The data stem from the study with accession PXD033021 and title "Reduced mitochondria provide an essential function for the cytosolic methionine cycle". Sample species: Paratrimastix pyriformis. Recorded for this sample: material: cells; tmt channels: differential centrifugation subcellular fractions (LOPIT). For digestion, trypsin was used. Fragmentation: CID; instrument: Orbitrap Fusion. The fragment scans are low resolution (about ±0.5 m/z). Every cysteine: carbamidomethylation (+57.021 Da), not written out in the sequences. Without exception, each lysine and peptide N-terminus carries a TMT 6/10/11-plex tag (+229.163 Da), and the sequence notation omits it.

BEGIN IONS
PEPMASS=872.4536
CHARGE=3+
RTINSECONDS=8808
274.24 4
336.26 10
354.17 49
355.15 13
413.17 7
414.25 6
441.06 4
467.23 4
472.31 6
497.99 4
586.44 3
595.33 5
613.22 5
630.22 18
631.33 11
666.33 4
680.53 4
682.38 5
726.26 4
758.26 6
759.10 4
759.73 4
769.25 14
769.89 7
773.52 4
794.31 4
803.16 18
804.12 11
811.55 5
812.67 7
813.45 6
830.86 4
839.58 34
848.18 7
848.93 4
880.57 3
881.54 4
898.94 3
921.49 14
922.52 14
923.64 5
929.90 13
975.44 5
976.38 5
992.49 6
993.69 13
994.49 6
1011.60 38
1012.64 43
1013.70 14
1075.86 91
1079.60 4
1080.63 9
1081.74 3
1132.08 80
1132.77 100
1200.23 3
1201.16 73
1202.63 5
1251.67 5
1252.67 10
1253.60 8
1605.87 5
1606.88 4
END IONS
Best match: IEPIESIPAEDLSAYQYLHPT
Conf.: 0.99
Modified residues: only the fixed ones; Elemental formula: C117[13C]4H184N25[15N]O38; Error: +0.8 ppm; Explained intensity: 40%; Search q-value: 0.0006; Protein: Highly reducing polyketide synthase sdnO (PAPYR_8743, A0ABQ8UFG9); Protein's organism: Paratrimastix pyriformis; Precursor neutral mass: 2614.339 Da; Order not fixed by the main ion series: I1-E2, P3-I4, S6-I7, P8-L12, P20-T21
Matched peaks: 336.26 y3-H2O; 354.17 y3; 355.15 y3 13C; 467.23 y4; 472.31 b2; 630.22 y5; 682.38 b4; 758.26 y6; 769.25 b12^2; 803.16 y14^2; 811.55 b5; 812.67 b13^2; 848.18 b14^2; 880.57 b6-H2O; 921.49 y7; 929.90 b15^2; 975.44 y8-NH3; 992.49 y8; 993.69 b16^2; 1011.60 b7; 1079.60 y9; 1080.63 a8; 1132.08 b18^2; 1200.23 b19^2; 1605.87 b13-H2O; 1606.88 b13-H2O 13C